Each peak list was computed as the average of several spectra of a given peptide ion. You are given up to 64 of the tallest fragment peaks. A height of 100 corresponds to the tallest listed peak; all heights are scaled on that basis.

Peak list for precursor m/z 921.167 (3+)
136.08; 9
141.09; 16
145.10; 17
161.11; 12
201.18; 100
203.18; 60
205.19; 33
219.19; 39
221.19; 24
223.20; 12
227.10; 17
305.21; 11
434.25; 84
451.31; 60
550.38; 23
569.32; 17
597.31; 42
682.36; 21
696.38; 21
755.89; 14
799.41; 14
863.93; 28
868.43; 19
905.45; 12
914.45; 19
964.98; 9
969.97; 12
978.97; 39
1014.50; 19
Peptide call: [+304.2054]-EYVGDRLPEFSETEAALVK[+304.2054]
Match confidence: secure
Elemental formula: C110[13C]14H197N29[15N]2O39 | Calculated monoisotopic mass: 2760.4795 Da | Explained intensity: 60% | Bonds covered: 14 of 18 | Protein's organism: Arabidopsis thaliana | Residues the ladder does not order: G4-D5, R6-L7, P8-E9, A16-L17
Marked peaks: b1 at 434.25, y1 at 451.31, b2 at 597.31, b14 2+ at 978.97, b12 2+ at 863.93, y2 at 550.38, b9 2+ at 682.36, b3 at 696.38, b15 2+ at 1014.50, b5 at 868.43, b13 2+ at 914.45, b7 2+ at 569.32, internal PE at 227.10, b10 2+ at 755.89, b11 2+ at 799.41, b14-H2O 2+ at 969.97, b13-H2O 2+ at 905.45, whole tag at 305.21, imm(Y) at 136.08

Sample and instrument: The sample comes from Arabidopsis thaliana. The fragmentation method was HCD.